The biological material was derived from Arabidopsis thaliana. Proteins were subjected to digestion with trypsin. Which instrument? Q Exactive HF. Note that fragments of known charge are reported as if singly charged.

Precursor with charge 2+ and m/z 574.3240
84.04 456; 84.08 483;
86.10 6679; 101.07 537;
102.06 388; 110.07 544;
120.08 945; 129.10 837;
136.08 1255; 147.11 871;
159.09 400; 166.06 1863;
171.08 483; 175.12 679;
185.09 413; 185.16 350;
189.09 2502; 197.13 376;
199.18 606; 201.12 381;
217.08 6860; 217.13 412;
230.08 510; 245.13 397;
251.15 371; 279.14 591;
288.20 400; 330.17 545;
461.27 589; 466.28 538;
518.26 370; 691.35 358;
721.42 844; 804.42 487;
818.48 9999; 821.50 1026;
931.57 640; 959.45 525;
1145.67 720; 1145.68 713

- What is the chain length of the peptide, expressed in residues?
  It has 10 residues.

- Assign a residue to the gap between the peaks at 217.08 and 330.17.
  Subtraction gives 113.09, which matches the residue mass of leucine or isoleucine (L/I) (113.08).

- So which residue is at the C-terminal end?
  Lysine, symbol K.

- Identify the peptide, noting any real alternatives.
  #1 SELPFLNSLK (prob. 0.99)

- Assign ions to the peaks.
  [(84.04, "imm(E-H2O)"), (84.08, "imm(K-NH3)"), (86.10, "imm(L/I)"), (102.06, "imm(E)"), (120.08, "imm(F)"), (129.10, "y1-H2O"), (147.11, "y1"), (189.09, "a2"), (201.12, "int(SL)"), (217.08, "b2"), (245.13, "int(PF)"), (330.17, "b3"), (461.27, "y4"), (466.28, "y8²⁺"), (721.42, "y6"), (818.48, "y7")]